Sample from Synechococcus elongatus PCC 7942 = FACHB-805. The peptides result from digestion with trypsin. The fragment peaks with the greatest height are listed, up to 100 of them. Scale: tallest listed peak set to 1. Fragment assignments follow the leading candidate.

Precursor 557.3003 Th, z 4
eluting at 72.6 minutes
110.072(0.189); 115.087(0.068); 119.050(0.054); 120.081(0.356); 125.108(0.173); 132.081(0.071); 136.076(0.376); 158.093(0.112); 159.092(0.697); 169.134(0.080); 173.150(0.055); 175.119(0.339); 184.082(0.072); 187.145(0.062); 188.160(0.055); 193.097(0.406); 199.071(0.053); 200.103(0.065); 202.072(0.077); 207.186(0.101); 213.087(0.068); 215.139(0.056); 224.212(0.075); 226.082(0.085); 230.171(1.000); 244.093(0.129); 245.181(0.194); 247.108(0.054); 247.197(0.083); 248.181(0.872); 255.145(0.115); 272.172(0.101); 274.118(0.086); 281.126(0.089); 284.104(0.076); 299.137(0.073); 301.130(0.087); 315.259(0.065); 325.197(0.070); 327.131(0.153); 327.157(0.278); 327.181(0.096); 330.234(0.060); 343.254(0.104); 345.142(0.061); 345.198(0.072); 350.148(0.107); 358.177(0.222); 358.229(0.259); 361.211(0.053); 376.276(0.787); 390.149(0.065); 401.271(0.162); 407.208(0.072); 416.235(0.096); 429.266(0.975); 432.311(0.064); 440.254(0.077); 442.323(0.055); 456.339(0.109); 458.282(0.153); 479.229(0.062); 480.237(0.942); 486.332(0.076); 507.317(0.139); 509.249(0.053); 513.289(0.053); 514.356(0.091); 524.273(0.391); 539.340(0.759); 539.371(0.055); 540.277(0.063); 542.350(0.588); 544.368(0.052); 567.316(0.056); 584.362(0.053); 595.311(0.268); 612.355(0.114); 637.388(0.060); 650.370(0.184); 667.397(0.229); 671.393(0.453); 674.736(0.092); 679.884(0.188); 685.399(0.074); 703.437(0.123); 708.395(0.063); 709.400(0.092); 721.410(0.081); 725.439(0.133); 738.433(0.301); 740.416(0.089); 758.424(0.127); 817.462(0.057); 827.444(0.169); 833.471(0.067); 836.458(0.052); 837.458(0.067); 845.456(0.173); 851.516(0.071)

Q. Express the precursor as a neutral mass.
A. The expression (m/z − 1.00728) × 4 evaluates to 2225.172 Da.

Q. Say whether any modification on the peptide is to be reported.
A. Yes, record a TMT 6/10/11-plex tag on the N-terminus and a TMT 6/10/11-plex tag on K16.

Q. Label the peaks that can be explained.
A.
376.28,y1 +K[TMT6plex]
539.34,y2 +Y
667.40,y3 +Q
738.43,y4 +A
851.52,y5 +L
358.23,b2 +[TMT6plex]-GA
429.27,b3 +A
542.35,b4 +L
671.39,b5 +E
758.42,b6 +S
845.46,b7 +S
650.37,y3-17
721.41,y4-17
361.21,y4-17^2
740.42,b6-18
827.44,b7-18
330.23,a2
401.27,a3
514.36,a4
817.46,a7
327.13,int. NET-18
345.14,int. NET
136.08,immonium Y
159.09,immonium W
230.17,intact tag

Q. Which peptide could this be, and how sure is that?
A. [TMT6plex]-GAALESSWNETLAQYK[TMT6plex] (firm)

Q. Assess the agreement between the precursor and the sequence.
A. Compared with the calculated m/z (557.3006), the error amounts to -0.6 ppm.

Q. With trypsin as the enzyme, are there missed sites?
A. No site was missed.